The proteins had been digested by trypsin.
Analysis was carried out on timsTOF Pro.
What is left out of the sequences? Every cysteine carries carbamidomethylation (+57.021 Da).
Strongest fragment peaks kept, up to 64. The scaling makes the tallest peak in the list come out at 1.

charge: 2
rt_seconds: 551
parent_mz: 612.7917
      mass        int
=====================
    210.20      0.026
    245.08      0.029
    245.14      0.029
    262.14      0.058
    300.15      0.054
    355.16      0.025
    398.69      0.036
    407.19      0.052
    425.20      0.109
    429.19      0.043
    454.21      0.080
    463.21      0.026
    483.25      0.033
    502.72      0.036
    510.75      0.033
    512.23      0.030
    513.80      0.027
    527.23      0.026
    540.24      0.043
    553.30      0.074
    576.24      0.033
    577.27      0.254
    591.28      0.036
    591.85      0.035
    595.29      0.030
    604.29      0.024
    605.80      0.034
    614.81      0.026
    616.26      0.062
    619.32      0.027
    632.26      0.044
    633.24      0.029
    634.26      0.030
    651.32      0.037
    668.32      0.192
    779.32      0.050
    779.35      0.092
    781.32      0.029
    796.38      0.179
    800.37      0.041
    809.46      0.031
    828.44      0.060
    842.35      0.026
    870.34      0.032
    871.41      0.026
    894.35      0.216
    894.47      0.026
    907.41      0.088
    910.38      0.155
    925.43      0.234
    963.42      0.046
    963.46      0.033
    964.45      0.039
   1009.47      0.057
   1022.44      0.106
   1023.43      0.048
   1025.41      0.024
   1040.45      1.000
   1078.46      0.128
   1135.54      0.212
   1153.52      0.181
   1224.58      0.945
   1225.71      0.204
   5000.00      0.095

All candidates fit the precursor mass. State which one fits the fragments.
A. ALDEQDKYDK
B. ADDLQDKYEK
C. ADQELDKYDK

Which one? A, ALDEQDKYDK. b and y ions with a match: 15 for A, 3 for B and 8 for C.

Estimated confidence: near certain, 99%
Ions assigned:
- 1040.45: y8
- 577.27: y9^2+
- 925.43: y7
- 1135.54: y9-H2O
- 668.32: y5
- 1153.52: y9
- 796.38: y6
- 1078.46: b9
- 425.20: y3
- 1022.44: y8-H2O
- 779.35: y6-NH3
- 907.41: y7-H2O
- 454.21: y7-H2O^2+
- 553.30: y4
- 262.14: y2
- 300.15: b3
- 407.19: y3-H2O
- 1023.43: y8-NH3
- 429.19: b4
- 800.37: b7
- 398.69: y6^2+
- 463.21: y7^2+
- 604.29: parent-NH3^2+